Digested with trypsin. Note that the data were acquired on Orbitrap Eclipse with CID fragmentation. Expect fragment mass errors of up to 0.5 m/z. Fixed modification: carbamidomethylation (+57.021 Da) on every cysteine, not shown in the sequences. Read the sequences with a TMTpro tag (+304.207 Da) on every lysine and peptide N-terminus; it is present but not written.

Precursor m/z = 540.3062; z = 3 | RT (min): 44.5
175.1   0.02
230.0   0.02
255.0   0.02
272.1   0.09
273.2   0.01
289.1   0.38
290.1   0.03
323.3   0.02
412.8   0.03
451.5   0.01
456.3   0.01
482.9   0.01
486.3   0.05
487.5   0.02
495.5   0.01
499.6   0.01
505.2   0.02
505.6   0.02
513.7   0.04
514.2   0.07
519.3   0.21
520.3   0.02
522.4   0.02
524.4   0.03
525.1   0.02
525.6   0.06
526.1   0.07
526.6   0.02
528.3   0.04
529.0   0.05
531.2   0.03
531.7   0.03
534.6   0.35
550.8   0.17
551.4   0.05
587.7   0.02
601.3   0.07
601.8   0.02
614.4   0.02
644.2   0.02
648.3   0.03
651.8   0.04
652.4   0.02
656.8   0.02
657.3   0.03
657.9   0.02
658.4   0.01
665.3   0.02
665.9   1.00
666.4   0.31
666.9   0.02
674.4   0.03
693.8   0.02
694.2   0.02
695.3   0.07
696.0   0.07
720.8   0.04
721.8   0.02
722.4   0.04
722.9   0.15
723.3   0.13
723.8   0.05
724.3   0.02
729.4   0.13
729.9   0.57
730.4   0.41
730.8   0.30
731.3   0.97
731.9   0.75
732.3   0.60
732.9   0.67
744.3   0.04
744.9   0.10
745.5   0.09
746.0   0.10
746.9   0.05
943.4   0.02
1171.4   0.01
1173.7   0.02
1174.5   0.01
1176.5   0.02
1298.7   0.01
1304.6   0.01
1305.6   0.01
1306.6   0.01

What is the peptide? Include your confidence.
SKFETENR
Confidence in the match: very strong

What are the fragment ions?
b6++ (665.9); y2 (289.1); parent-H2O+++ (534.6); y4 (519.3); b4++ (550.8); b7++ (722.9); y2-NH3 (272.1); b5++ (601.3); b3++ (486.3); b2++ (412.8); y5 (648.3); y7++ (614.4); y4 isotope (520.3)